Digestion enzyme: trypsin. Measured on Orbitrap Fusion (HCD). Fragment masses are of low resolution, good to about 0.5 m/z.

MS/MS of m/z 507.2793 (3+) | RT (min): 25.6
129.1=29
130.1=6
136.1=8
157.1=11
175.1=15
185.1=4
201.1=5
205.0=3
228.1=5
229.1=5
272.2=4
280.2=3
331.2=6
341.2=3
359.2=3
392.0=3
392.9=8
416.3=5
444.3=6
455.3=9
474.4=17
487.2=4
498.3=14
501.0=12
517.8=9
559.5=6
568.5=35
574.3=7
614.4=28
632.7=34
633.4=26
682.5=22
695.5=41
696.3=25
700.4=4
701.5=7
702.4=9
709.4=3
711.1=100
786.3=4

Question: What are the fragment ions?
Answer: 175.1 (y1), 331.2 (y2), 280.2 (y4^2+), 444.3 (y7^2+), 517.8 (y8^2+), 568.5 (y9^2+), 632.7 (y10^2+), 682.5 (y11^2+), 455.3 (y11^3+), 711.1 (y12^2+), 474.4 (y12^3+), 157.1 (b2), 129.1 (a2), 228.1 (a3)

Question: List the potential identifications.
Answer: VGVETFKAEVERR
Match confidence: confident, 99%
Not ruled out: nothing close

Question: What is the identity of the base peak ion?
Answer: m/z 711.1 is due to y12^2+, that is, the last 12 residues (GVETFKAEVERR), charge 2+.